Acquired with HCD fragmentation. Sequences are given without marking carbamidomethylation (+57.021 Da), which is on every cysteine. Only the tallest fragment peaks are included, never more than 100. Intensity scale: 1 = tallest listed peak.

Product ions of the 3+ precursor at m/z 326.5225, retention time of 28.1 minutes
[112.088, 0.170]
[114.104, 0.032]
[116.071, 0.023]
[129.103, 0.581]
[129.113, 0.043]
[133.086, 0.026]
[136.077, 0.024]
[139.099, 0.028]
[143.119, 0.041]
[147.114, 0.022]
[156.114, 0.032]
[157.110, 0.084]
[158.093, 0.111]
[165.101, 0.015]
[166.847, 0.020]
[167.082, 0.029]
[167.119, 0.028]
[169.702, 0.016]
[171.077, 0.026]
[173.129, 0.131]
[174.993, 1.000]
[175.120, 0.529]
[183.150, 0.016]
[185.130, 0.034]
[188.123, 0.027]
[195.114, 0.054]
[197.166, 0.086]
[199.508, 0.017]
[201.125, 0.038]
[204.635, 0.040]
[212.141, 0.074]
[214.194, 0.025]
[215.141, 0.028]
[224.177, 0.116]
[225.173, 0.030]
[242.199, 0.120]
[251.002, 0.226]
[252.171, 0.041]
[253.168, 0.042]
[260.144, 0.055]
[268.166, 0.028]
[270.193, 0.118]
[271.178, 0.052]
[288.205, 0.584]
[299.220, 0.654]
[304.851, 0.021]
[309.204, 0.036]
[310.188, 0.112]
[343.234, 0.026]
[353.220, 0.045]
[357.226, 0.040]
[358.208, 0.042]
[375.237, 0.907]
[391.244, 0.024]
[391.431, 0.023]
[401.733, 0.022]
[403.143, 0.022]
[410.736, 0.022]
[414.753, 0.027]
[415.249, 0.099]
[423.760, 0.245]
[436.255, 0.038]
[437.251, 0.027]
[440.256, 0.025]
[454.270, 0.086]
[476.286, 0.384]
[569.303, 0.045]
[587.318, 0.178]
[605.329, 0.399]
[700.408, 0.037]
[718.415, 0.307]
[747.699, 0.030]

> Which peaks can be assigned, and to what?
175.120	y1 +R
288.205	y2 +L
375.237	y3 +S
188.123	y3^2
476.286	y4 +T
605.329	y5 +E
718.415	y6 +I
423.760	y7^2 +K
260.144	b2 +MK
157.110	y1-18
158.093	y1-17
270.193	y2-18
271.178	y2-17
357.226	y3-18
358.208	y3-17
587.318	y5-18
700.408	y6-18
414.753	y7-18^2
415.249	y7-17^2
173.129	internal SL-28
201.125	internal SL
112.088	imm R-17
129.113	imm R

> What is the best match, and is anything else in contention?
MKIETSLR - 90%; or MKLETSIR - 10%
These differ only by I and L, which have the same mass.

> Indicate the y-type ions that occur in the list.
y1, y2, y3, y4, y5, y6 and y7.

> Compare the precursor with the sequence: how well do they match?
Calculation gives m/z 326.5198, hence an error of +8.3 ppm.

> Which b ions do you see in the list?
b2.

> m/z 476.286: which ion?
At m/z 476.286: y4, corresponding to the last 4 residues (TSLR), charge 1+.